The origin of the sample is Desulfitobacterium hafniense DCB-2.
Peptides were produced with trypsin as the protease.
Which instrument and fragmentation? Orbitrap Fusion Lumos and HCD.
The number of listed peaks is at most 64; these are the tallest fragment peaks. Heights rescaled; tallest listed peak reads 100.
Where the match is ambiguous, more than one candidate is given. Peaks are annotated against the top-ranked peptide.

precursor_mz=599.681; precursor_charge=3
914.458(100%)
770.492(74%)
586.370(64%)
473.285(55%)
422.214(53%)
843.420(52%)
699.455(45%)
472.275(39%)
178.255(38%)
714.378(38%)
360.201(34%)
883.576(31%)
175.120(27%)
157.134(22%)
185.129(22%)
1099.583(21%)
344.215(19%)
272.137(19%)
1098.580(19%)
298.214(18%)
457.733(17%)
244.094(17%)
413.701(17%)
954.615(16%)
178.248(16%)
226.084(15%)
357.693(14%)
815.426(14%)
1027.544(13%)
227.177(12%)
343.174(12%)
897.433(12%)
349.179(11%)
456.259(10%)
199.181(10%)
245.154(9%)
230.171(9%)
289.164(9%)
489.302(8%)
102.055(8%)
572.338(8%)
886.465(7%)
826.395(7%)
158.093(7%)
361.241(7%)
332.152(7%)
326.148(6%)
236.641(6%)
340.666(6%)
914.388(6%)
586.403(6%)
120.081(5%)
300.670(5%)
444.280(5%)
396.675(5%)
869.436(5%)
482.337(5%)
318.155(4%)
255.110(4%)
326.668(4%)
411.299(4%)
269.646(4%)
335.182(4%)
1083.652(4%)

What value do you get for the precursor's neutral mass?
By the relation M = (m/z − 1.00728) × 3, M is 1796.021 Da.

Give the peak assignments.
175.12  y1 +R
289.16  y2 +N
360.20  y3 +A
473.29  y4 +L
586.37  y5 +L
699.46  y6 +I
770.49  y7 +A
883.58  y8 +I
954.62  y9 +A
1083.65  y10 +E
344.22  b1 +(+229.16)-N
472.28  b2 +Q
714.38  b4 +QN
843.42  b5 +E
914.46  b6 +A
1027.54  b7 +I
1098.58  b8 +A
158.09  y1-17
272.14  y2-17
343.17  y3-17
456.26  y4-17
826.40  b5-17
897.43  b6-17
444.28  a2
572.34  a3
815.43  a5
886.47  a6
157.13  int. AI-28
185.13  int. AI
199.18  int. IL-28
226.08  int. NE-18
227.18  int. IL
244.09  int. NE
298.21  int. IAI
411.30  int. IAIL
102.06  immonium E
230.17  intact tag
1099.58  b8 13C

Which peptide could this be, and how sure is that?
{"(+229.16)-NQQNEAIAILLANR": 0.99}

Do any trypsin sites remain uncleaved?
No missed sites.